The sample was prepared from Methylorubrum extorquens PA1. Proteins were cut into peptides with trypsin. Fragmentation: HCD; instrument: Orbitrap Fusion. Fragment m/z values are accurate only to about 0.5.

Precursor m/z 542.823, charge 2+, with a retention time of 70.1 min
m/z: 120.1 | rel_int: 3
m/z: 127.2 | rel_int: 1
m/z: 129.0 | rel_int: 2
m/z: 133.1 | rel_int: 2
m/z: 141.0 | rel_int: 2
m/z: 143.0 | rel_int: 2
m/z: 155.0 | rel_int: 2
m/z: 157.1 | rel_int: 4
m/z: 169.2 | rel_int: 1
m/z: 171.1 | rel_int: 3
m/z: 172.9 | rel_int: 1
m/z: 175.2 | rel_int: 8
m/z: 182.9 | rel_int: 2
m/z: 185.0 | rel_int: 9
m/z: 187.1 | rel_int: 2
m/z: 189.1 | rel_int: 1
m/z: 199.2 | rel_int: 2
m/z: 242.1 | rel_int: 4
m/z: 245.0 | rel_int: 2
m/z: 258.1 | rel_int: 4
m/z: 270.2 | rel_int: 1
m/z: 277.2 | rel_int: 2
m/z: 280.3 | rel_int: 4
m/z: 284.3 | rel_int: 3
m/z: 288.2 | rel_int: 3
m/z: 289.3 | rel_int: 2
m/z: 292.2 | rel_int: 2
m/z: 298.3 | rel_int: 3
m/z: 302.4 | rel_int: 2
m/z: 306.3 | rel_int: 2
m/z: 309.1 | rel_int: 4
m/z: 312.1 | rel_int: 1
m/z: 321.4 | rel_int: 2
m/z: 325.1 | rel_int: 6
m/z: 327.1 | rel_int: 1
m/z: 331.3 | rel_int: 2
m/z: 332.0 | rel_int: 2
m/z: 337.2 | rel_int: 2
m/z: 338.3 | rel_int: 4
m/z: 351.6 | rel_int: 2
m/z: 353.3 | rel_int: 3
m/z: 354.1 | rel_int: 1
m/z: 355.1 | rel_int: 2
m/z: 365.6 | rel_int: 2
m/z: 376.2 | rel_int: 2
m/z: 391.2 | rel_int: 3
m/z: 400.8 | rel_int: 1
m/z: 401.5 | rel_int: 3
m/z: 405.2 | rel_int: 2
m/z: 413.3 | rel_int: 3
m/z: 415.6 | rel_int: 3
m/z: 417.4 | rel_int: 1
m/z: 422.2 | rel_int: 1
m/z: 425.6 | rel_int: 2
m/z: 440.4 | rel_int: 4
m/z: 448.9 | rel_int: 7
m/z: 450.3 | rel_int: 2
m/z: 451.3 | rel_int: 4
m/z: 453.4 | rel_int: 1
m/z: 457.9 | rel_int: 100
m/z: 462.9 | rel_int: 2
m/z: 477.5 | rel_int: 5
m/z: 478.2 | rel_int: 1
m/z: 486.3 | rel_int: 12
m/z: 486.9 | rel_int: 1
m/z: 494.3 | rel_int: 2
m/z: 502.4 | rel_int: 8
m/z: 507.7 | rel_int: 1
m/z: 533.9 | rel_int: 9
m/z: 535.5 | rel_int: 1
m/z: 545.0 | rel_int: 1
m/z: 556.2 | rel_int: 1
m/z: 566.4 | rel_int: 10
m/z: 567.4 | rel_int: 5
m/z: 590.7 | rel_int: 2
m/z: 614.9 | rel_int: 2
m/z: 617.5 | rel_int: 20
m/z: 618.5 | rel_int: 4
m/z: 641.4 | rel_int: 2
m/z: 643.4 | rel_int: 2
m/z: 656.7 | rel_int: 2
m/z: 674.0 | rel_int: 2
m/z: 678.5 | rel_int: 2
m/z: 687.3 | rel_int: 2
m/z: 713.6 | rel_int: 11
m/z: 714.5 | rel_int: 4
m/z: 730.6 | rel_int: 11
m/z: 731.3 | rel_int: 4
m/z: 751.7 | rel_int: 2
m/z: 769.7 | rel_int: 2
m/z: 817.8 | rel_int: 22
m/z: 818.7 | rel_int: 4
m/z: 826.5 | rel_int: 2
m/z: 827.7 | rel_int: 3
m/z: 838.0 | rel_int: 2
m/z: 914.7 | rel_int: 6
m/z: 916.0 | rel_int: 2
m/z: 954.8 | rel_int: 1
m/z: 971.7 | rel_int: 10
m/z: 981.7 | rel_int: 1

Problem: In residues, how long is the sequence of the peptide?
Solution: Number of residues: 10.

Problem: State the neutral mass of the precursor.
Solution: It is 1083.631 Da, since (m/z − 1.00728) × 2 gives that value.

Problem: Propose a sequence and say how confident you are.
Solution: LGPSIDTILR
ID confidence: near certain
Not ruled out: none close

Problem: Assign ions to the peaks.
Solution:
| m/z | ion |
|---|---|
| 175.2 | y1 |
| 288.2 | y2 |
| 401.5 | y3 |
| 502.4 | y4 |
| 617.5 | y5 |
| 730.6 | y6 |
| 817.8 | y7 |
| 914.7 | y8 |
| 457.9 | y8++ |
| 971.7 | y9 |
| 486.3 | y9++ |
| 171.1 | b2 |
| 157.1 | y1-H2O |
| 713.6 | y6-NH3 |
| 337.2 | b4-H2O |
| 566.4 | b6-NH3 |
| 440.4 | a5 |
| 533.9 | prec-H2O++ |
| 567.4 | b6-NH3 M+1 |
| 618.5 | y5 M+1 |
| 714.5 | y6-NH3 M+1 |
| 818.7 | y7 M+1 |

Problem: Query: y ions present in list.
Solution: y1, y2, y3, y4, y5, y6, y7, y8 and y9.

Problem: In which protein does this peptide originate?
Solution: Hsp33-like chaperonin (TK0001_3923, A0A2N9AT57), residues 37 to 46 (not unique: other genes encoding it, 2).